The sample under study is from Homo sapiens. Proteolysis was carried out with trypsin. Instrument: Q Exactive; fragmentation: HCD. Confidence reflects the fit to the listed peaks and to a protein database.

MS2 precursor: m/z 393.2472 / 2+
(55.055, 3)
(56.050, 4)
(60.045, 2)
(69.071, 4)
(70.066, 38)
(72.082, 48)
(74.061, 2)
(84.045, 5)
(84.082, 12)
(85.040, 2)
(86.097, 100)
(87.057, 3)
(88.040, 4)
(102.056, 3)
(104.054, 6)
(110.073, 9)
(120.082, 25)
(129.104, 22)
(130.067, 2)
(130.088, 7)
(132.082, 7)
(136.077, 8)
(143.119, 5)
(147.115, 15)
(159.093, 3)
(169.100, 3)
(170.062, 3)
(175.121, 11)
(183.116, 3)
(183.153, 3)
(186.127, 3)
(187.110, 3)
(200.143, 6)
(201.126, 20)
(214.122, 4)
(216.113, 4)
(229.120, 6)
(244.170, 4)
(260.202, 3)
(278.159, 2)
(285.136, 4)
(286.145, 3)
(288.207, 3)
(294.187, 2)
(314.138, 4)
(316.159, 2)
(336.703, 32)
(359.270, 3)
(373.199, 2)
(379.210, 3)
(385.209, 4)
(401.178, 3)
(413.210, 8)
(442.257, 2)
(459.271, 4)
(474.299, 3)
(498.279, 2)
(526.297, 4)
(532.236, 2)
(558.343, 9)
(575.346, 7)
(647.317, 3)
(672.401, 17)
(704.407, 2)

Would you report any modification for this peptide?
No modification to report.

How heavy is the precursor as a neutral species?
Neutral mass: 784.480 Da; formula: (m/z − 1.00728) × 2.

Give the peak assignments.
y1 +K (147.115), y2 +L (260.202), y3 +V (359.270), y4 +D (474.299), y5 +T (575.346), y6 +P (672.401), y6(2+) (336.703), b5 (526.297), y1-H2O (129.104), y1-NH3 (130.088), b3-H2O (294.187), a2 (183.153), internal-PTD (314.138), internal-PTDV (413.210), immonium P (70.066), immonium V (72.082), immonium T (74.061), immonium K-NH3 (84.082), immonium L/I (86.097), immonium D (88.040)

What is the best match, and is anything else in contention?
IPTDVLK [99%]

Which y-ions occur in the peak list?
y1, y2, y3, y4, y5 and y6.